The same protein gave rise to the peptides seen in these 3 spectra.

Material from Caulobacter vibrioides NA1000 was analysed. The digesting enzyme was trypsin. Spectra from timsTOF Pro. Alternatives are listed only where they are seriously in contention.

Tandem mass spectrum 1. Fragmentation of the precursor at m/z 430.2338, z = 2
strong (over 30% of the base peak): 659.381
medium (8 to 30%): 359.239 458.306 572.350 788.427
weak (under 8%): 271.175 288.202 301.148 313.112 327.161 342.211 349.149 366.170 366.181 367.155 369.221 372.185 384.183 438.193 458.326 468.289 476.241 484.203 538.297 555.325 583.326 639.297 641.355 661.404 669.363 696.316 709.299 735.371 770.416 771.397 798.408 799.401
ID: AESNVAIR, 99%
Labelled peaks:
y2-NH3: 271.18
y2: 288.20
internal SNV: 301.15
y3-NH3: 342.21
y3: 359.24
internal SNVA: 372.19
y4: 458.31
b5-NH3: 484.20
y5-NH3: 555.33
y5: 572.35
y6: 659.38
y7-H2O: 770.42
y7-NH3: 771.40
y7: 788.43

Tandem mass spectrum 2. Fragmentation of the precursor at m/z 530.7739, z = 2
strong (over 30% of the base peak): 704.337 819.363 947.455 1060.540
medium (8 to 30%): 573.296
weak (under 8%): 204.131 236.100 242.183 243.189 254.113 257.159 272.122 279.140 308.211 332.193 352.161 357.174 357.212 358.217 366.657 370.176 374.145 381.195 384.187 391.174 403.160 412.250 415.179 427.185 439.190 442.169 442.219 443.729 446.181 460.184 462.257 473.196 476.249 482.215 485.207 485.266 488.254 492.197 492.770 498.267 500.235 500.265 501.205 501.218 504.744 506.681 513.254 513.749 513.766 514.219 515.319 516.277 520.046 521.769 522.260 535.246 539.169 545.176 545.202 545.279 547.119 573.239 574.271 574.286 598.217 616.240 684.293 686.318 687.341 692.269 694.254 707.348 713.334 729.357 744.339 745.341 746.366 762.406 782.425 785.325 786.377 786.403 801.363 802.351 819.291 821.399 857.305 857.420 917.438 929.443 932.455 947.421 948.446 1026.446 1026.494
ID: LKDMGPSGAGK, 99%
Labelled peaks:
y2: 204.13
b2: 242.18
y3-H2O: 257.16
y4: 332.19
b3: 357.21
b4: 488.25
y6-H2O: 498.27
y6: 516.28
p-H2O++: 521.77
p-NH3++: 522.26
b5: 545.28
y7: 573.30
y8-H2O: 686.32
y8: 704.34
b7: 729.36
b8: 786.38
y9-H2O: 801.36
y9-NH3: 802.35
y9: 819.36
b9: 857.42
y10-H2O: 929.44
y10: 947.46
p: 1060.54

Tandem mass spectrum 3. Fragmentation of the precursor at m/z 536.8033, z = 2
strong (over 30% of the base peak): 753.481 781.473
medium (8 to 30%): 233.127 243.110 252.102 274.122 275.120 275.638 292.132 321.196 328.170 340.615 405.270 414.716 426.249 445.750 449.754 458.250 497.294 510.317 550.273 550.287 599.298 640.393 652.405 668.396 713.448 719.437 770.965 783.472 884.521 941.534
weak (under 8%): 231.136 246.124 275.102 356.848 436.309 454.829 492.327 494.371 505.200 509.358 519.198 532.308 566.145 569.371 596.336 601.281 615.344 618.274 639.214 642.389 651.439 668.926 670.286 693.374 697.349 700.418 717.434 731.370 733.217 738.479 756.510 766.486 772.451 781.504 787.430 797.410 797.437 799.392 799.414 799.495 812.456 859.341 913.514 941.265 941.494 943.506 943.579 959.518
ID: MGLRPILC(+57.02)I, 95%
Labelled peaks:
y2-H2O: 274.12
y2: 292.13
b4: 458.25
y5: 615.34
a6: 640.39
b6: 668.40
b7: 781.47
y7: 884.52
b8: 941.49
y8: 941.53

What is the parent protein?
Large ribosomal subunit assembly factor BipA (bipA, A0A0H3C6J8).

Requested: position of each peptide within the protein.
MGLRPILCI (121-129), AESNVAIR (345-352), LKDMGPSGAGK (433-443).

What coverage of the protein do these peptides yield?
Coverage 5% (28/610 residues).